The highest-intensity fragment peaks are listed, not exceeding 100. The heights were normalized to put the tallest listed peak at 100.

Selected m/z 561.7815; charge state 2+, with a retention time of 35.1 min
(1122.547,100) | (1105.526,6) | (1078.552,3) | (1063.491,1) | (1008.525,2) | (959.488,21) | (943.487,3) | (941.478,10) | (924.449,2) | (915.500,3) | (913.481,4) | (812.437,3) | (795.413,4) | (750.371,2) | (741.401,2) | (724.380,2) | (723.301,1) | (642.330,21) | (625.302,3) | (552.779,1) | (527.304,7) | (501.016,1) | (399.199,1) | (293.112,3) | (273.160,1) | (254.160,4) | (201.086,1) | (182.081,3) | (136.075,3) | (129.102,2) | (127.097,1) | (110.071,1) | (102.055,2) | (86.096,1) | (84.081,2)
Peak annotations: 102.055 immonium E, 136.075 immonium Y, 182.081 y1, 293.112 y2-H2O, 527.304 b4, 552.779 prec-H2O++, 625.302 b5-NH3, 642.330 b5, 741.401 b6, 795.413 b7-NH3, 812.437 b7, 913.481 a8, 924.449 b8-NH3, 941.478 b8, 1122.547 prec
Peptide call: RVRDDVAEY
How sure: firm
Alternatives: -
Intensity explained: 73% | Bonds covered: 5 of 8 | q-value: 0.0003 | From protein: Bystin (BYSL, Q13895) | Protein positions: 257-265 | Residues whose order the peaks leave open: R1-D4

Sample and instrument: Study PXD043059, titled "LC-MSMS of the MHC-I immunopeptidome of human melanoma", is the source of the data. The sample derives from Homo sapiens. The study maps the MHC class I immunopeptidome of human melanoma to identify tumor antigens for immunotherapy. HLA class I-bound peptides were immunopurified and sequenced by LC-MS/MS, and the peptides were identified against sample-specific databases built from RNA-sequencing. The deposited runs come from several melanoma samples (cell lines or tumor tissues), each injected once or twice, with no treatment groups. The sample: extract: MHC class I immunoprecipitated peptides. The peptides were not produced by a protease digestion step. Which instrument? orbitrap.